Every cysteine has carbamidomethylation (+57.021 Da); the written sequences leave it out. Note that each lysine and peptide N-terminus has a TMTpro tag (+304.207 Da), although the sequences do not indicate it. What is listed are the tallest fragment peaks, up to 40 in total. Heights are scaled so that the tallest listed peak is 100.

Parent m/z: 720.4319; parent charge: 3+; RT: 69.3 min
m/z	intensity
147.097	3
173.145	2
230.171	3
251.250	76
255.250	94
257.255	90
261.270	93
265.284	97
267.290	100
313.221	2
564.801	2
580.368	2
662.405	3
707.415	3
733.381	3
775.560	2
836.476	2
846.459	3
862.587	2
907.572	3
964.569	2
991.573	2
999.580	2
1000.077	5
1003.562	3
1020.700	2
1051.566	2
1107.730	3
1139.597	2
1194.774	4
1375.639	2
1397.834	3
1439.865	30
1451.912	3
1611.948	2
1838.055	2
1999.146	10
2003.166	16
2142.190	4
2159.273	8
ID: KVAISSEQQEK
Confidence: very likely, 90%
Precursor error: -1.9 ppm
Explained intensity: 4%
Bonds covered: 5 of 10
Fragment assignments:
y2 580.368
b7++ 662.405
y4 836.476
b4 1020.700
b5 1107.730
y7 1139.597
b6 1194.774
precursor 2159.273

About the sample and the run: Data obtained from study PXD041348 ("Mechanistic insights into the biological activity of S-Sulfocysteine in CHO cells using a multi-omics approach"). The sample was prepared from Cricetulus griseus. Sample conditions: run type: fraction series; strain: CHO-K1 GS; material: cells; extract: tryptic peptides, high pH reversed-phase fraction; fraction: fraction 3. Digestion protease: trypsin. MS instrument: timsTOF Pro.